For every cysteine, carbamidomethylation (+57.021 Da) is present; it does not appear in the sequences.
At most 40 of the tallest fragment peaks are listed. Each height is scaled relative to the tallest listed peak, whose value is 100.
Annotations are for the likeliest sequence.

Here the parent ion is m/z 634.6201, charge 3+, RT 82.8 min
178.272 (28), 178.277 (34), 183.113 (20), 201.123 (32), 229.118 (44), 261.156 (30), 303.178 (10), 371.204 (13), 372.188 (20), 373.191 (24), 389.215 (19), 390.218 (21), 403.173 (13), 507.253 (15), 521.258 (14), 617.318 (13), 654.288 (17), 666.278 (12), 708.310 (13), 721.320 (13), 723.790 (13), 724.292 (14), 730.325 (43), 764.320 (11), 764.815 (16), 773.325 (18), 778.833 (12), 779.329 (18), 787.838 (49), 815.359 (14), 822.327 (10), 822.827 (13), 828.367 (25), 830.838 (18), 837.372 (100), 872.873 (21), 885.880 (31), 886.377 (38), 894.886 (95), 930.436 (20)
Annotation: 261.156 y2, 389.215 y3, 730.325 y12++, 787.838 y13++, 837.372 y14++, 894.886 y15++, 229.118 b2, 371.204 y3-H2O, 372.188 y3-NH3, 721.320 y12-H2O++, 778.833 y13-H2O++, 779.329 y13-NH3++, 828.367 y14-H2O++, 885.880 y15-H2O++, 886.377 y15-NH3++, 201.123 a2, 373.191 int. LMQ
Candidate peptides: {"LDVDTSTIEQELMQNK with a calcium ion in place of two protons (+37.947 Da); the site is not settled": "about even"}

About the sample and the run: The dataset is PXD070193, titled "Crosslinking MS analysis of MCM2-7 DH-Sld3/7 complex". The origin of the sample is Saccharomyces cerevisiae. Crosslinking mass spectrometry was used to check the 3D organisation of the phosphorylated MCM2-7 double hexamer bound to Sld3-Sld7, especially the flexible Sld3/7 regions, in support of cryo-EM models. A single BS3-crosslinked preparation was digested and fractionated by size exclusion chromatography, and each fraction was analysed by LC-MS/MS, with some fractions injected twice. The sample: run type: fraction series; material: purified MCM2-7 double hexamer-Sld3/Sld7 protein complex; treatment: BS3 crosslinking; dose: 5 mM BS3; extract: tryptic peptides, size exclusion enriched crosslinked peptides; fraction: SEC fraction 9. Digest: trypsin. MS instrument: Orbitrap Fusion Lumos.